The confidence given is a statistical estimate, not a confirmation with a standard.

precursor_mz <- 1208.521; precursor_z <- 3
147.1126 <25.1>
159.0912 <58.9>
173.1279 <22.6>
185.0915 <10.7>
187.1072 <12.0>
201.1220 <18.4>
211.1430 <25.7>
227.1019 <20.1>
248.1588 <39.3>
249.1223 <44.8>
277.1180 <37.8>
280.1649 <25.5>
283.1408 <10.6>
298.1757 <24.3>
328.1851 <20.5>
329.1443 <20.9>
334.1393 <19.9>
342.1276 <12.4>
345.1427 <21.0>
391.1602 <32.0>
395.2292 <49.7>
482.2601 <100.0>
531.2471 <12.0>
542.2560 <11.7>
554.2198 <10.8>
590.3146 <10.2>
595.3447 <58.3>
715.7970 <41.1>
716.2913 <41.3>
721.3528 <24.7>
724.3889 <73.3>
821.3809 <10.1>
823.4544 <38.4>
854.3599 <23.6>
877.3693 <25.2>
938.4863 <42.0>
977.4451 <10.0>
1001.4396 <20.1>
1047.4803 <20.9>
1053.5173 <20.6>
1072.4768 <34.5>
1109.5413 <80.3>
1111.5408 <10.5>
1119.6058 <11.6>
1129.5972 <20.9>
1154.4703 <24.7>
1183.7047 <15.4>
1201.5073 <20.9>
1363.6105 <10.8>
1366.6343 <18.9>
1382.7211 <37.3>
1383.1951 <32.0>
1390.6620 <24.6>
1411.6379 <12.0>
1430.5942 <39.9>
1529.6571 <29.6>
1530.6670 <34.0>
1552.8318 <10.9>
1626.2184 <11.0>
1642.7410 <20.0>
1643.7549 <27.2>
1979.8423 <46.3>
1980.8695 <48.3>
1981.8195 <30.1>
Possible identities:
1. FENYGDKFAENDVIGCFADFECGNDVELSFTK (confidence 0.99)
Elemental formula: C161H227N37O55S2; Theoretical neutral mass: 3622.5545 Da; Share of listed intensity explained: 60%; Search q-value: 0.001
Fragment assignments:
- y1, 147.11
- y2, 248.16
- y3, 395.23
- y4, 482.26
- y5, 595.34
- y5^2+, 298.18
- y6, 724.39
- y7, 823.45
- y8, 938.49
- y10, 1109.54
- y18, 1981.82
- b2, 277.12
- b3, 391.16
- b4, 554.22
- b7, 854.36
- b8, 1001.44
- b9, 1072.48
- b10, 1201.51
- b12, 1430.59
- b12^2+, 715.80
- b13, 1529.66
- b14, 1642.74
- a2, 249.12
- internal LS-CO, 173.13
- internal LS, 201.12
- internal DVI, 328.19
- internal NDV, 329.14
- internal FAD, 334.14
- b13 isotope, 1530.67
- b14 isotope, 1643.75

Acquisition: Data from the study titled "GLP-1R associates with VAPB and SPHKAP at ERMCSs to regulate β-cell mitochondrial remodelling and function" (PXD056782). The sample is from Rattus norvegicus. Sample conditions: material: beta cell line (insulinoma cells); extract: anti-FLAG co-immunoprecipitate, on-bead tryptic digest. The digesting enzyme was trypsin. Note that the data were acquired on Q Exactive with HCD fragmentation.